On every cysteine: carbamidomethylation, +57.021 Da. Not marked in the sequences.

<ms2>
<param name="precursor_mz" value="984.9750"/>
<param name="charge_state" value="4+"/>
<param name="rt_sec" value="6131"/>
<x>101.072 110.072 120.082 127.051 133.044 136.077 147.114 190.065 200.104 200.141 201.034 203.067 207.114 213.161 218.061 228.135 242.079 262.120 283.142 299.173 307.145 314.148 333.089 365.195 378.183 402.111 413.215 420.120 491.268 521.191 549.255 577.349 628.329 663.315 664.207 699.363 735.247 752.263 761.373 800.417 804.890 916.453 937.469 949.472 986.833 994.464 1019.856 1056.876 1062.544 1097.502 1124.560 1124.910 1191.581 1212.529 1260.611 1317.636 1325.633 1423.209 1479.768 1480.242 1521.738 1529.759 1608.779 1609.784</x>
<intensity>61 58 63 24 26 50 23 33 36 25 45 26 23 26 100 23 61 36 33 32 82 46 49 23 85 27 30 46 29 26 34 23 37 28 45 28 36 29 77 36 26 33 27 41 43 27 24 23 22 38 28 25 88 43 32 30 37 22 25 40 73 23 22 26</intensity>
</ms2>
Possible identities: {"GCDSFNAQVIVLNHPGQISAGYSPVLDCHTAHIACK": "very high, 99%"}
Protein match: Elongation factor 1-alpha 1 (TEF1, P0CY35)
Position in protein: 334-369
Protein's organism: Candida albicans
Interpreted peaks: 101.072 is Q immonium, 110.072 is H immonium, 120.082 is F immonium, 133.044 is C(cam) immonium, 136.077 is Y immonium, 147.114 is y1, 190.065 is a2, 200.104 is int. AQ, 200.141 is int. QV-CO, 203.067 is int. DS, 213.161 is int. VI, 218.061 is b2, 228.135 is int. QV, 262.120 is int. FN, 283.142 is int. PGQ, 299.173 is int. AQV, 307.145 is y2, 314.148 is int. NAQ, 333.089 is b3, 365.195 is int. LNH, 378.183 is y3, 402.111 is b4-H2O, 413.215 is int. NAQV, 420.120 is b4, 491.268 is y4, 549.255 is y9^2+, 628.329 is y5, 663.315 is y11^2+, 664.207 is b6-NH3, 699.363 is y6, 735.247 is b7-NH3, 752.263 is b7, 761.373 is y13^2+, 800.417 is y7, 804.890 is y14^2+, 937.469 is y8, 986.833 is y27^3+, 1019.856 is y28^3+, 1062.544 is y29^3+, 1097.502 is y9, 1191.581 is y22^2+, 1212.529 is y10, 1325.633 is y11, 1423.209 is y26^2+, 1521.738 is y13, 1608.779 is y14, 1609.784 is y14 M+1

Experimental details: Sample from Candida albicans. Experimental condition: material: isolated mitochondria; extract: FASP trypsin digest. Peptides were generated by digestion with trypsin. Fragmentation: HCD; instrument: LTQ Orbitrap Elite.